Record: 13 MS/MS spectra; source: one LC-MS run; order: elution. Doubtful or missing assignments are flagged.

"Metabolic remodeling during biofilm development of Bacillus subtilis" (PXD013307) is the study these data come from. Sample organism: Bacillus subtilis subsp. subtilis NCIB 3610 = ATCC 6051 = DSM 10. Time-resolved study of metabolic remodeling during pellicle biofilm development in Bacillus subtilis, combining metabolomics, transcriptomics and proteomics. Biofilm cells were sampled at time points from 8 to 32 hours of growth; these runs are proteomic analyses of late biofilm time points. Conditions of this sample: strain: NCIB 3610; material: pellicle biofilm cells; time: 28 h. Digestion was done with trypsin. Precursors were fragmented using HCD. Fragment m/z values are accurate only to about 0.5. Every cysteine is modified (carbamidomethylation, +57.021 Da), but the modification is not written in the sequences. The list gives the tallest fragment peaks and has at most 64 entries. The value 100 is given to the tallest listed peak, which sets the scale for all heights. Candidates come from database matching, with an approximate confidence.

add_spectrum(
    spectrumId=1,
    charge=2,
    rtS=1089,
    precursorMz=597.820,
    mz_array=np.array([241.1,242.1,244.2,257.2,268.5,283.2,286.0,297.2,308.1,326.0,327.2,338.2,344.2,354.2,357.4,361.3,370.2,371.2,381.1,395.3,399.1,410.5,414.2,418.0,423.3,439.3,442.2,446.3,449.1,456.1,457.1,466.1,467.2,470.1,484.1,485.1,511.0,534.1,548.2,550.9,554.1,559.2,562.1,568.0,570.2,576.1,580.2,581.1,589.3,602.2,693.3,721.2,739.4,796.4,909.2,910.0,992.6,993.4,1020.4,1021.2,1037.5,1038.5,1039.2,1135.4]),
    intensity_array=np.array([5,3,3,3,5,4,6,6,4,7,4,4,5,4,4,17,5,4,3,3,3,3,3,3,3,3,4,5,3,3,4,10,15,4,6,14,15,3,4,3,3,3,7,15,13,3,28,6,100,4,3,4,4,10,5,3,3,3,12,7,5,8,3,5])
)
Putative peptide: REIGHGALGER
Confidence in the match: high
Matched intensity: 17%; Bond coverage: 5 of 10; From protein: Polyribonucleotide nucleotidyltransferase (pnp, P50849)
Interpreted peaks: y3-NH3 (344.2); b3-H2O (381.1); b3 (399.1); b4-NH3 (439.3); b10++ or y10-H2O++ (511.0); y6 (602.2); a7 (693.3); y7 (739.4); y8 (796.4); b10 (1020.4); b10 isotope (1021.2); y10 (1038.5)

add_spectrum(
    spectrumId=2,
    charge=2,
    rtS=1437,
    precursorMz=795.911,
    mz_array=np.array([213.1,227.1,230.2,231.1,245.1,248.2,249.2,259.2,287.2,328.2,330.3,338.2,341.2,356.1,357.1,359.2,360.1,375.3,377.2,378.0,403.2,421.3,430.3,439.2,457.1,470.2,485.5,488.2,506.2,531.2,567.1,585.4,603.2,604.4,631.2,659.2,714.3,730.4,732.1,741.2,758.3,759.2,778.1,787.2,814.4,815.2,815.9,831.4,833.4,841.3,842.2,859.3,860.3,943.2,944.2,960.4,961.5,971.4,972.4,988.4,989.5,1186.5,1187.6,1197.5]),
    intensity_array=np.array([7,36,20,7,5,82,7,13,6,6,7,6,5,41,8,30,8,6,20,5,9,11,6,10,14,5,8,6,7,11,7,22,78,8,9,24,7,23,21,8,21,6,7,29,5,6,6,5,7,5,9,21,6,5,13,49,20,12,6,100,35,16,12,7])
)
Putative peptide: RFVQQVTEPEETK
Confidence in the match: high
Matched intensity: 59%; Bond coverage: 9 of 12; From protein: Methionine import ATP-binding protein MetN (metN, O32169)
Interpreted peaks: y2 (248.2); b2-NH3 (287.2); y3 (377.2); y3 isotope (378.0); b3 (403.2); y4-H2O (488.2); y4 (506.2); b4 (531.2); y5 (603.2); y5 isotope (604.4); a5 (631.2); b5 (659.2); y6-H2O (714.3); y6 (732.1); b6-NH3 (741.2); b6 (758.3); b6 isotope (759.2); y7-H2O (815.2); a7 (831.4); y7 (833.4); b7-H2O (841.3); b7 (859.3); b7 isotope (860.3); a8 (960.4); b8-NH3 (971.4); b8-NH3 isotope (972.4); b8 (988.4); b8 isotope (989.5); a10 (1186.5); b10-NH3 (1197.5)

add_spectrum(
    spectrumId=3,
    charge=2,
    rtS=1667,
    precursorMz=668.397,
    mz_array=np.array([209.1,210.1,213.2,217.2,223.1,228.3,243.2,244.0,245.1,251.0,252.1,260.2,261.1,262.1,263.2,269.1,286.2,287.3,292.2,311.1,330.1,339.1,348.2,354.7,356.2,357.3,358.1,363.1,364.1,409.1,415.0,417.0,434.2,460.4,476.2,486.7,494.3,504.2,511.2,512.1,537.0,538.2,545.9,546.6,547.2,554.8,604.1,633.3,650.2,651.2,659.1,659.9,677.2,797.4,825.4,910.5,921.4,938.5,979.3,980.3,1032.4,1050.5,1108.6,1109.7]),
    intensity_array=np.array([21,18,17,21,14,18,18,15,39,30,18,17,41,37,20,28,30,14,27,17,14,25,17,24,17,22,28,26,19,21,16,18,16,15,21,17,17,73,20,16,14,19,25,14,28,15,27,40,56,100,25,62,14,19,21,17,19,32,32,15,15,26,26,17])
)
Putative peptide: RGLAQISVLHNK
Confidence in the match: low
Interpreted peaks: y2-H2O (243.2); y2 (261.1); y4 (511.2); b8 (825.4); b9-NH3 or y8-NH3 (921.4); y8 (938.5)

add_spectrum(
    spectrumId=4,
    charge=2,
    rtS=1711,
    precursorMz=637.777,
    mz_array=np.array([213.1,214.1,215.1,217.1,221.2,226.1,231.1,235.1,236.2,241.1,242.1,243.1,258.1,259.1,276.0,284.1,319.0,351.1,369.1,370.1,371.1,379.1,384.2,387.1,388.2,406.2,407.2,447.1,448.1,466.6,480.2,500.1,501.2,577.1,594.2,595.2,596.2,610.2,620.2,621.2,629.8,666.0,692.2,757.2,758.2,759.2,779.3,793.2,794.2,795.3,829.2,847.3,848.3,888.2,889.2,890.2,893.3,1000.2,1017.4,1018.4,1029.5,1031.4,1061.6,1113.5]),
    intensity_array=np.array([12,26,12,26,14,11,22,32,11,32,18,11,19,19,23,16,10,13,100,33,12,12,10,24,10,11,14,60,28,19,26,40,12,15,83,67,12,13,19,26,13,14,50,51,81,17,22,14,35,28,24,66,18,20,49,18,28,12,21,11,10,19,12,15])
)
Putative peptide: EEQMYFGNTR
Confidence in the match: high
Matched intensity: 21%; Bond coverage: 5 of 9; From protein: Actin-like segregation protein (alfA, S5DTP8)
Interpreted peaks: b2 or y2-NH3 (259.1); y2 (276.0); y6++ (379.1); b3 (387.1); y4 (447.1); b4-H2O (500.1); b4-H2O isotope (501.2); y5 (594.2); y6 (757.2); y7 (888.2)

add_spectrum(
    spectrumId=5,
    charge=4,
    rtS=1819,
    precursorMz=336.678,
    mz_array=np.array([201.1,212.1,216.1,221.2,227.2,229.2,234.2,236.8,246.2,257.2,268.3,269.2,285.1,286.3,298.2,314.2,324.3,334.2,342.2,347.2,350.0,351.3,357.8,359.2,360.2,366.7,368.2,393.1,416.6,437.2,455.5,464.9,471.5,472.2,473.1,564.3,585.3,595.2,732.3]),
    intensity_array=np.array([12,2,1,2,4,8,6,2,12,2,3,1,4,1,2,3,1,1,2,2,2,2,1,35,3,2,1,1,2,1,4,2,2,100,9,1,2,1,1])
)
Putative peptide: MFHPVHTFISK
Confidence in the match: fairly high
Matched intensity: 4%; Bond coverage: 3 of 10; From protein: Nicotinate phosphoribosyltransferase (pncB, O32090)
Interpreted peaks: y2 (234.2); b4++ (257.2); y3 (347.2)

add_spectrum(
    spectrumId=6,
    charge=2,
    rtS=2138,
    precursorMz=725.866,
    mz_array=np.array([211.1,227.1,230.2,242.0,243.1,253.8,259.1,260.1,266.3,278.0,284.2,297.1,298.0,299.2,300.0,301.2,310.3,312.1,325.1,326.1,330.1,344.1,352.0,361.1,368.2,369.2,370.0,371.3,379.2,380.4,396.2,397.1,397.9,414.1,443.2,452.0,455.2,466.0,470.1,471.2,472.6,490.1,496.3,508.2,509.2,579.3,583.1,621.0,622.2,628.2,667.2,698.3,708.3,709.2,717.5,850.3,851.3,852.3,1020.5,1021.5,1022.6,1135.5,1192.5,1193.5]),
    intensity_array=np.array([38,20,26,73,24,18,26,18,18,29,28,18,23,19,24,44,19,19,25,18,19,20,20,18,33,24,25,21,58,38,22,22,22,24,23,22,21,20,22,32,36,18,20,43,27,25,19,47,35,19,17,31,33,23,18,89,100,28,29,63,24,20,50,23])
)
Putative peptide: TSAGNGLTQLETMK
Confidence in the match: high
Matched intensity: 22%; Bond coverage: 5 of 13; From protein: Putative carbonic anhydrase-like protein YbcF (ybcF, O34823)
Interpreted peaks: b3-H2O (242.0); y2 (278.0); y3-H2O (361.1); y3 (379.2); b5-NH3 (414.1); b6-H2O (470.1); y4 (508.2); b7-H2O (583.1); y7 (850.3); y9 (1020.5)

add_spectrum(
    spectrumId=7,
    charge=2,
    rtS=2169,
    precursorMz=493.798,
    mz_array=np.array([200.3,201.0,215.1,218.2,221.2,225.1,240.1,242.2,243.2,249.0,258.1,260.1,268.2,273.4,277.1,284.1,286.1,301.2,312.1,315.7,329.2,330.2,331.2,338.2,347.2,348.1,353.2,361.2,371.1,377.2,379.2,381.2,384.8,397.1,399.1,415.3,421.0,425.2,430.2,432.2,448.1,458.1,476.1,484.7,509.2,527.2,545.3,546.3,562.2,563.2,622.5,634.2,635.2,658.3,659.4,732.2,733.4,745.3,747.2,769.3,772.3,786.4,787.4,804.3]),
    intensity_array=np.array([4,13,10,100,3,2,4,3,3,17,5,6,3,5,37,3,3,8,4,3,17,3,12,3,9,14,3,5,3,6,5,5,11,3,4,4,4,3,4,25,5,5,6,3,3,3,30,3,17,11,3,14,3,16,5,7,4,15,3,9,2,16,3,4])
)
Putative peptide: AEQLLTAIK
Confidence in the match: high
Matched intensity: 31%; Bond coverage: 6 of 8; From protein: Polyketide synthase PksM (pksM, P40872)
Interpreted peaks: b2 (201.0); y2 (260.1); b3-NH3 (312.1); b3 (329.2); y3 (331.2); y7-H2O++ (384.8); b4-NH3 (425.2); y4 (432.2); y5 (545.3); y5 isotope (546.3); y6 (658.3); y6 isotope (659.4); y7-NH3 (769.3); y7 (786.4); y7 isotope (787.4)

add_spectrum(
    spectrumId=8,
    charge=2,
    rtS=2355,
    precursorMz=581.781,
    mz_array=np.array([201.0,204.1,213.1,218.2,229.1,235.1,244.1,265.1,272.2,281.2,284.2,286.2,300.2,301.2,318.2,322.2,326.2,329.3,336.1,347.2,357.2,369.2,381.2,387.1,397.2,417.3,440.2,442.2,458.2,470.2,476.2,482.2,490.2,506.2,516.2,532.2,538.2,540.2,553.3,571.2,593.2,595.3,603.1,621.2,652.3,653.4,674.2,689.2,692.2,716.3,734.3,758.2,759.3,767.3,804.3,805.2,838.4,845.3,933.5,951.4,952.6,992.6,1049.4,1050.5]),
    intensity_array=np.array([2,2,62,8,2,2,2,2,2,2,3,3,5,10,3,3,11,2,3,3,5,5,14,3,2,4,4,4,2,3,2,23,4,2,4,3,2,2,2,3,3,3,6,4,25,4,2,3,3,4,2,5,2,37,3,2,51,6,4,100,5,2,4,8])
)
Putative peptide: LGFSGYSEFR
Confidence in the match: fairly high
Matched intensity: 9%; Bond coverage: 5 of 9; From protein: HTH-type transcriptional regulator GlvR (glvR, P54717)
Interpreted peaks: b3-H2O (300.2); b3-NH3 (301.2); b3 (318.2); y2 (322.2); b4-H2O (387.1); y4 (538.2); y6 (758.2); y6 isotope (759.3); y7 (845.3); y9 (1049.4)

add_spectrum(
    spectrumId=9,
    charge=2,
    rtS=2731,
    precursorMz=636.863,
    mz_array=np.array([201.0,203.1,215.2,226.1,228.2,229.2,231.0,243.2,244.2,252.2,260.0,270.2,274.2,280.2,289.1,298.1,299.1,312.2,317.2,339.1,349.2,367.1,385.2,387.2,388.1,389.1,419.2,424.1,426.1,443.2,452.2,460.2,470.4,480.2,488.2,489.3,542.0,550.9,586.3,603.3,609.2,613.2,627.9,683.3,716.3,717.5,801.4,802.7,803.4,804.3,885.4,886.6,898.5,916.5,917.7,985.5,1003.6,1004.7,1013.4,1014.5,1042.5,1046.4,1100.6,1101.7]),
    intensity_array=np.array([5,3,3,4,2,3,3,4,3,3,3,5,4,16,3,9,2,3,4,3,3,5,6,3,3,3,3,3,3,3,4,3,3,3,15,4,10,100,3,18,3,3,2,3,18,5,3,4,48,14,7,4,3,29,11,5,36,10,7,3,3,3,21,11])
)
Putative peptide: TAPSLSLDTIVR
Confidence in the match: high
Matched intensity: 69%; Bond coverage: 9 of 11; From protein: Pyrrolidone-carboxylate peptidase (pcp, P28618)
Interpreted peaks: b3-H2O (252.2); b3 (270.2); y2 (274.2); b4-H2O (339.1); y3 (387.2); b5-H2O (452.2); y4 (488.2); y4 isotope (489.3); y10-H2O++ (542.0); y10++ (550.9); y5 (603.3); y6 (716.3); y6 isotope (717.5); y7 (803.4); y7 isotope (804.3); y8-H2O (898.5); y8 (916.5); y9-H2O (985.5); y9 (1003.6); y9 isotope (1004.7); y10 (1100.6); y10 isotope (1101.7)

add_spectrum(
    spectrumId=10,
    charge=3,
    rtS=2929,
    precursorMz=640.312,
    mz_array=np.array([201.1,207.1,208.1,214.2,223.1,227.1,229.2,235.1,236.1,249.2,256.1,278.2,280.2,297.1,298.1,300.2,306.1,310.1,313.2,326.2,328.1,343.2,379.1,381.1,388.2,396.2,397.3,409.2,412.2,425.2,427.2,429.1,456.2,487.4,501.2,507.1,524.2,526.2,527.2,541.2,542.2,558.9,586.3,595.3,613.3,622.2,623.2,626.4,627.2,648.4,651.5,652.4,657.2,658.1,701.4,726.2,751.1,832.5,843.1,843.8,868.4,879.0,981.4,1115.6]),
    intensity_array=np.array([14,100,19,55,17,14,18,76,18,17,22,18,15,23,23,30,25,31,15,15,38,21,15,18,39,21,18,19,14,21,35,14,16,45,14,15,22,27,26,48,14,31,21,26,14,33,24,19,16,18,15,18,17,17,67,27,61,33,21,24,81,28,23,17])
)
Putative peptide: YAAYAQHLNDFVTFMK
Confidence in the match: high
Matched intensity: 21%; Bond coverage: 8 of 15; From protein: Glucuronoxylanase XynC (xynC, Q45070)
Interpreted peaks: a2 (207.1); b2 (235.1); y2 or a3 (278.2); b3 (306.1); y5++ (313.2); y3 (425.2); y8++ (501.2); y4 (526.2); y10++ (626.4); y12++ (726.2); y14++ (843.1)

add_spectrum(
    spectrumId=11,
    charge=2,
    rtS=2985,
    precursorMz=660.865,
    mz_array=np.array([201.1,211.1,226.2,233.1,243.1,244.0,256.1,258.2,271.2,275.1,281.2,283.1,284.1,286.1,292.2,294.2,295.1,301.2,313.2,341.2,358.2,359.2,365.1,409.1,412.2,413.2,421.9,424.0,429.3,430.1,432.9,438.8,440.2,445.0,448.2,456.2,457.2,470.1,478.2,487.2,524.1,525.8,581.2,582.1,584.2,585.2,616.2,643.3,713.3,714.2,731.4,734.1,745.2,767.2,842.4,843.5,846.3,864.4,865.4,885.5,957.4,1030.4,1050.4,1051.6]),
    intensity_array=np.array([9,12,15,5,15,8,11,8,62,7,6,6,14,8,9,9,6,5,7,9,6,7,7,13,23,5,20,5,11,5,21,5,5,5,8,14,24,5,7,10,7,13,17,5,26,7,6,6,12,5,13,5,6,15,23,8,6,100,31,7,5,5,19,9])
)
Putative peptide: SIYDPPAVLFAK
Confidence in the match: fairly high
Matched intensity: 8%; Bond coverage: 4 of 11; From protein: DNA processing protein DprA (dprA, P39813)
Interpreted peaks: b2 (201.1); y3 (365.1); y8++ (421.9); y4 (478.2); y8 (842.4)

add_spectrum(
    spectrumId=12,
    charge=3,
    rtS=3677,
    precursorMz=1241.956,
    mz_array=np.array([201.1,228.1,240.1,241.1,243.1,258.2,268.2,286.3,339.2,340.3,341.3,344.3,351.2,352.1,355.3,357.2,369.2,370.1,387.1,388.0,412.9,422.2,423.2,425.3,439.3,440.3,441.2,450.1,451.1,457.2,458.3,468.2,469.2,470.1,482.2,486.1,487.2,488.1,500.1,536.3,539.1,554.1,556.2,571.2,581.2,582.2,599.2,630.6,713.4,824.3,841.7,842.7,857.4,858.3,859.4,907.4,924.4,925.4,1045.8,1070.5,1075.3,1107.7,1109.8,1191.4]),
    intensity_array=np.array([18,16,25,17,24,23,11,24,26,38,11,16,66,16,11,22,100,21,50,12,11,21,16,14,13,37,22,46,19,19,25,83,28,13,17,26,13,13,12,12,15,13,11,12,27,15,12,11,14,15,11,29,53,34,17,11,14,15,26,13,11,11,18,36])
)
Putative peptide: EGVTVLNQTPSAFYQFMQAEREQPDLGQALSLR
Confidence in the match: fairly high
Matched intensity: 37%; Bond coverage: 6 of 32; From protein: Dimodular nonribosomal peptide synthase (dhbF, P45745)
Interpreted peaks: y6++ (344.3); y3-H2O or b7++ (357.2); b4-H2O (369.2); b4-H2O isotope (370.1); b4 (387.1); b4 isotope (388.0); b5-H2O (468.2); b5-H2O isotope (469.2); b5 (486.1); y4 (488.1); b6-H2O (581.2); b7 (713.4); b8-NH3 (824.3); y8 (857.4); y8 isotope (858.3); b9-H2O (924.4); b9-NH3 (925.4)

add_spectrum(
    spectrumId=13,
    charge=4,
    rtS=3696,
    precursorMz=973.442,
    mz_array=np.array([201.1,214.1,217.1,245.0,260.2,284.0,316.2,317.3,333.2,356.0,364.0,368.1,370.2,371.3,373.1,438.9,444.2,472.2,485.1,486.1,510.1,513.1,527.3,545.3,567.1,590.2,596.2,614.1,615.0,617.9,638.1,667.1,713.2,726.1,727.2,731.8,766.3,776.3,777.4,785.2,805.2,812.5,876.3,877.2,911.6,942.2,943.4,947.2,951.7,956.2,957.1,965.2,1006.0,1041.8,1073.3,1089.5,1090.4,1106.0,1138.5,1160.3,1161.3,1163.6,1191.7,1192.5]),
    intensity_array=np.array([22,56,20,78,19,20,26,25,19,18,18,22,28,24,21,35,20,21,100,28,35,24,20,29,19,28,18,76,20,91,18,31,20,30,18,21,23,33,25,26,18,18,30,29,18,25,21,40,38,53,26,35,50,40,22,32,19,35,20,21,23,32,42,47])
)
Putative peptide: VNPGESAAYEAAVSYGDEAVTDADEVEFEVWKEGEK
Confidence in the match: fairly high
Matched intensity: 22%; Bond coverage: 11 of 35; From protein: Uncharacterized protein YtkA (ytkA, P40768)
Interpreted peaks: b2 (214.1); y3-NH3 (316.2); y3 (333.2); b4 (368.1); y4-H2O (444.2); y5 (590.2); b8 (726.1); b8 isotope (727.2); y6 (776.3); y13++ (812.5); b21++ (1041.8); b11 (1089.5); b11 isotope (1090.4); b12 (1160.3); y21++ (1191.7)